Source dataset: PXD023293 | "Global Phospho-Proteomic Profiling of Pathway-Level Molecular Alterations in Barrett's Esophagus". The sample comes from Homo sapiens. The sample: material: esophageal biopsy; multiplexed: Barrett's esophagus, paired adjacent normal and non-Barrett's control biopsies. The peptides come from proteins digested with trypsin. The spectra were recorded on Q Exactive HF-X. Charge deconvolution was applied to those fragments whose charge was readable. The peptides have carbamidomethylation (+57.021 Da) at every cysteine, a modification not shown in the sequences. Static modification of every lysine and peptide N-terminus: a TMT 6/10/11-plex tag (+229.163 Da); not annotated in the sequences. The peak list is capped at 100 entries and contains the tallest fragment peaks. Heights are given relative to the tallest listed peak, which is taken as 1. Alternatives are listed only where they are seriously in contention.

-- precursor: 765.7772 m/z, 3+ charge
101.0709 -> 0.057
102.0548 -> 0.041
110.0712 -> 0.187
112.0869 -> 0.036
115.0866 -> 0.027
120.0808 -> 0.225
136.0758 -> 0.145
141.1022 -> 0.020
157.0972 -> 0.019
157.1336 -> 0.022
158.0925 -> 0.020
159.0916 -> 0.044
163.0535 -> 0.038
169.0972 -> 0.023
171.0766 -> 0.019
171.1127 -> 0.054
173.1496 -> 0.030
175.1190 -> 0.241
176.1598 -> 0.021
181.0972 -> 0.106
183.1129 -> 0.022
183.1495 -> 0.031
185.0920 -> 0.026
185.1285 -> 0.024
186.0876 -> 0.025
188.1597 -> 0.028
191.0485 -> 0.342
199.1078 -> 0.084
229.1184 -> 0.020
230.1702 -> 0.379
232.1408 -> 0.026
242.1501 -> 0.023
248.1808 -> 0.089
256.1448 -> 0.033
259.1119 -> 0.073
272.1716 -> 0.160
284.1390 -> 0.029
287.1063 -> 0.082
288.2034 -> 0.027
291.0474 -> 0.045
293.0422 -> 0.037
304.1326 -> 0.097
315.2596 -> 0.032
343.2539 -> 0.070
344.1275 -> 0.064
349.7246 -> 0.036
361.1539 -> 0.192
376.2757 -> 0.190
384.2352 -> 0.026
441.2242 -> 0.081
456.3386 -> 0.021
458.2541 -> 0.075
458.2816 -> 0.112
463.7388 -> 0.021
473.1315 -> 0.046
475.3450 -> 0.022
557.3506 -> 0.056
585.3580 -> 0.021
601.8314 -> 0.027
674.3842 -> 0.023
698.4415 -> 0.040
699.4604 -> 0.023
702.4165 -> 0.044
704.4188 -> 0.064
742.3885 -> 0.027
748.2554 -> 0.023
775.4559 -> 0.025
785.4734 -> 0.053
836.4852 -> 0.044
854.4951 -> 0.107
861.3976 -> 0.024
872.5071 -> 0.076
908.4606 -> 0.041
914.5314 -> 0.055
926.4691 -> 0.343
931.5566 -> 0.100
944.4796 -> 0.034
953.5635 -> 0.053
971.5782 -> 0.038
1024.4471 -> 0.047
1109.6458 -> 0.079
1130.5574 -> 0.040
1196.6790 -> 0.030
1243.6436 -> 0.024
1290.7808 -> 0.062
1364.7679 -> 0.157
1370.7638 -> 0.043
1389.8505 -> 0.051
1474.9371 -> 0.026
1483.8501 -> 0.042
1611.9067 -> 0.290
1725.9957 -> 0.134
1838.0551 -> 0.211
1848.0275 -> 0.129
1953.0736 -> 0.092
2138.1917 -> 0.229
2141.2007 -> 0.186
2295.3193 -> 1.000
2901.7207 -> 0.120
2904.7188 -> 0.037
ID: LDVFARPASPSLQLLPWR
ID confidence: very high, 99%
Modifications: only the fixed ones
Chemical formula: C105[13C]4H172N27[15N]O26
Theoretical neutral mass: 2294.3102 Da
Mass error: -0.2 ppm
Bonds covered: 13 of 17
Protein match: RelA-associated inhibitor (PPP1R13L, Q8WUF5)
Location: 272-289
Observed mass: 2294.310 Da
Marked peaks:
101.07 → imm(Q)
112.09 → imm(R-17)
120.08 → imm(F)
158.09 → y1-17
159.09 → imm(W)
175.12 → y1
230.17 → tag ion
315.26 → a1
343.25 → b1
441.22 → y3-17
458.25 → y3
458.28 → b2
557.35 → b3
704.42 → b4
775.46 → b5
914.53 → b6-17
931.56 → b6
1109.65 → y9
1196.68 → y10
1364.77 → y12
1370.76 → b11
1483.85 → b12
1611.91 → b13
1953.07 → y17
2295.32 → precursor